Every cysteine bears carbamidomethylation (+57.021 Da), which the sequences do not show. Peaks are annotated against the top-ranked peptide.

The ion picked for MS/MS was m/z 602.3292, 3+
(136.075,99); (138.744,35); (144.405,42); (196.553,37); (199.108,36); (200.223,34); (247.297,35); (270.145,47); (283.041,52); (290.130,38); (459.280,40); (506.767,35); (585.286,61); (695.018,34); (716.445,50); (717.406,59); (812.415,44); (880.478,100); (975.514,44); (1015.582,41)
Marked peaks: imm. Y = 136.075 | b2 = 199.108 | b3 = 270.145 | b6 = 585.286 | b8 = 812.415 | y7 = 880.478
Assignment: TPAISDLNLYEQTVLK
Confidence: 0.90
Mods: none | Elemental formula: C81H133N19O27 | Intensity explained: 40% | Bonds covered: 5 of 15 | Protein match: Vitellogenin domain-containing protein (apobb.1, A0A671W882) | Measured neutral mass: 1803.966 Da

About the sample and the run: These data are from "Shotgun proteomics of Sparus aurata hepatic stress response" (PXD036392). Organism: Sparus aurata. Sample conditions: material: liver; trial: overcrowding; time: 54 days. Peptides were produced with trypsin as the protease. MS used: Q Exactive.